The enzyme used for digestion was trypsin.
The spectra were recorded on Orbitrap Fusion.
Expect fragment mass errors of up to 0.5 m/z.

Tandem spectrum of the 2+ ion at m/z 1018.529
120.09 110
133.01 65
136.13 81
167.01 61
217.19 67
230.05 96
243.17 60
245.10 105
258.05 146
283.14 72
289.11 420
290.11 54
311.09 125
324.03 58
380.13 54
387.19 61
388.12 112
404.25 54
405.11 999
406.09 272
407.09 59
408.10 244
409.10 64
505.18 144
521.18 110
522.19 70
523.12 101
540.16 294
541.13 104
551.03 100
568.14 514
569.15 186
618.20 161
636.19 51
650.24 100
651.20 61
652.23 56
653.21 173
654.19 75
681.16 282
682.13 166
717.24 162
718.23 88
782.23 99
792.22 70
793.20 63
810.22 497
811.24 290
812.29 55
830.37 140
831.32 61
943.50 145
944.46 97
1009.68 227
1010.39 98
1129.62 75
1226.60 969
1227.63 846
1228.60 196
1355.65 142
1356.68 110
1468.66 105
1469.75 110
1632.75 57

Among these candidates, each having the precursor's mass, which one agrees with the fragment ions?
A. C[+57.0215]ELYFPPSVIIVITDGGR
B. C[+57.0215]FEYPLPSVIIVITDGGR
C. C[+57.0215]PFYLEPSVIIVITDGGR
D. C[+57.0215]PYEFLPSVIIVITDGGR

Best fit: C

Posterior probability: 0.99
Peak assignments:
- b3, 405.11
- y12, 1226.60
- y12 iso1, 1227.63
- b4, 568.14
- b6, 810.22
- y3, 289.11
- a4, 540.16
- b6 iso1, 811.24
- b5, 681.16
- b3 iso1, 406.09
- prec-H2O++, 1009.68
- b4 iso1, 569.15
- a5, 653.21
- y7, 717.24
- y6, 618.20
- b2, 258.05
- y9, 943.50
- y5, 505.18
- y13, 1355.65
- y8, 830.37
- y14 iso1, 1469.75
- imm. F, 120.09
- y13 iso1, 1356.68
- y14, 1468.66
- a6, 782.23
- prec-NH3++, 1010.39
- y9 iso1, 944.46
- a2, 230.05
- y7 iso1, 718.23
- imm. Y, 136.13
- y11, 1129.62
- b6-H2O, 792.22
- a1, 133.01
- y8 iso1, 831.32
- b14, 1632.75
- y4, 404.25